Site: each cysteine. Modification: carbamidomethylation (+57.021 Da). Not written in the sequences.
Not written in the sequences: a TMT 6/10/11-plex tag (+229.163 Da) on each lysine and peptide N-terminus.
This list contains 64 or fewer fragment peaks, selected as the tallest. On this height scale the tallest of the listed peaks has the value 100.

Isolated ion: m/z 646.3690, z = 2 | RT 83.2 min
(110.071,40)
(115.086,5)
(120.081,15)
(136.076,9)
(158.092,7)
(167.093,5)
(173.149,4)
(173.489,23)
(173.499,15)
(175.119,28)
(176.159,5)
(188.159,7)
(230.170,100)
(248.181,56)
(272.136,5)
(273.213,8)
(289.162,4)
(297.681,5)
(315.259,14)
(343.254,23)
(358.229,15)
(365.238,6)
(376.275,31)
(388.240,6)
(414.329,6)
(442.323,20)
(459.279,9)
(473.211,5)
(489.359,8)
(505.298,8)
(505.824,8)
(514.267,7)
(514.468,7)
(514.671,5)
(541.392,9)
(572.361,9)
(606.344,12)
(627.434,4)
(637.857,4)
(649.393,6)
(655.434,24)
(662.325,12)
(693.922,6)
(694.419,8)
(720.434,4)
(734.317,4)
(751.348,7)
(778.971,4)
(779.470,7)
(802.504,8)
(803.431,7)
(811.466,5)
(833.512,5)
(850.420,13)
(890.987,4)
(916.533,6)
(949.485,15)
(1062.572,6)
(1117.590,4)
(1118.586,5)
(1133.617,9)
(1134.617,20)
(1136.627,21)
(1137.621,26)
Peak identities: y1 +R (175.119), y2 +N (289.162), y6 (751.348), y7 +V (850.420), y8 +V (949.485), b1 +L (343.254), b2 +V (442.323), b3 +V (541.392), b4 +N (655.434), b5 +F (802.504), y1-NH3 (158.092), y2-NH3 (272.136), y4-NH3 (473.211), y6-NH3 (734.317), a1 (315.259), a2 (414.329), p-NH3++ (637.857), immonium F (120.081), cleaved tag (230.170)
Suggested sequence: LVVNFNSNR (99%)
Elemental formula: C54[13C]4H95N16[15N]O16; Precursor error: -1.0 ppm; Share of listed intensity explained: 39%; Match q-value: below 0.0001; Protein's organism: Sus scrofa; Measured neutral mass: 1290.723 Da; Residues the ladder does not order: N6-S7
Another precursor seems to contribute: ASALACLK [z=2] - y1 (376.275), b2 (388.240), b3 (459.279), y2 (489.359), b4 (572.361), y3 (649.393), b6 (803.431), y5 (833.512)

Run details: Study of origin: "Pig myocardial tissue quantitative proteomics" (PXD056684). The biological material was derived from Sus scrofa domesticus. Sample conditions: strain: Large White; material: myocardial tissue. Digested with trypsin. Fragmentation by HCD; spectra measured on Orbitrap Fusion.